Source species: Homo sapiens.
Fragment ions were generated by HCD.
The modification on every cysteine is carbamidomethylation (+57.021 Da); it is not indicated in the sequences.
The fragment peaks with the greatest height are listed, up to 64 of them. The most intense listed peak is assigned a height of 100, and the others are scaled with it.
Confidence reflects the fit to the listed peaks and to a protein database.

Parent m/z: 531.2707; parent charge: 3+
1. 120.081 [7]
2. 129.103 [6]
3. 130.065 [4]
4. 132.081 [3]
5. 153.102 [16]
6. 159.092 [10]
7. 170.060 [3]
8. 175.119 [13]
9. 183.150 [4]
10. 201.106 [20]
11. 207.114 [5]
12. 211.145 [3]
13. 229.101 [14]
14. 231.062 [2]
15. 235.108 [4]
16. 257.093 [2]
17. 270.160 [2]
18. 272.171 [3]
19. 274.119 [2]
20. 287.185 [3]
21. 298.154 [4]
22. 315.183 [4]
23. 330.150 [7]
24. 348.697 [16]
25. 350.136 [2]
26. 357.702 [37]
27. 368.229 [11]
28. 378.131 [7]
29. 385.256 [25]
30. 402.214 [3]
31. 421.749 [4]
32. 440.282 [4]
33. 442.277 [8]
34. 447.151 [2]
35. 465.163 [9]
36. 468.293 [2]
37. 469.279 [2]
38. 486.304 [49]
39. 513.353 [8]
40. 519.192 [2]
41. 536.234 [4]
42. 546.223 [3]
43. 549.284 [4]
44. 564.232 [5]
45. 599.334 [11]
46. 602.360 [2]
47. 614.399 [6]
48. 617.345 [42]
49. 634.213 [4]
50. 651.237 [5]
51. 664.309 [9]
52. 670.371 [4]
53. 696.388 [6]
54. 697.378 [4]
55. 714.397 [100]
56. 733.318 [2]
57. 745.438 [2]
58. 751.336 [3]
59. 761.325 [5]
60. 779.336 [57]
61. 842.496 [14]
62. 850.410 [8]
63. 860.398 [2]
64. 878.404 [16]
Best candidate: KWSFDDVPMTPLR
Reliability: almost certain, 99%
Other contenders: -
PTMs: none; Chemical formula: C73H110N18O20S; Protein: BRCA2 and CDKN1A-interacting protein (BCCIP, Q9P287); Residues: 279-291; Measured neutral mass: 1590.790 Da; Residues whose order the peaks leave open: K1-W2, P11-L12
Annotation: 120.081 (imm. F); 159.092 (imm. W); 175.119 (y(1)); 183.150 (PL-CO internal); 201.106 (PM-CO internal); 207.114 (SF-CO internal); 211.145 (PL internal); 229.101 (PM internal); 231.062 (DD internal); 235.108 (SF internal); 274.119 (WS internal); 287.185 (a(2)); 298.154 (b(2)-NH3); 315.183 (b(2)); 330.150 (PMT internal); 348.697 (y(6)-H2O^2+); 350.136 (SFD internal); 357.702 (y(6)^2+); 368.229 (y(3)-NH3); 378.131 (FDD internal); 385.256 (y(3)); 402.214 (b(3)); 465.163 (SFDD internal); 468.293 (y(4)-H2O); 469.279 (y(4)-NH3); 486.304 (y(4)); 549.284 (b(4)); 599.334 (y(5)-H2O); 617.345 (y(5)); 664.309 (b(5)); 696.388 (y(6)-H2O); 697.378 (y(6)-NH3); 714.397 (y(6)); 751.336 (a(6)); 761.325 (b(6)-H2O); 779.336 (b(6)); 850.410 (a(7)); 860.398 (b(7)-H2O); 878.404 (b(7))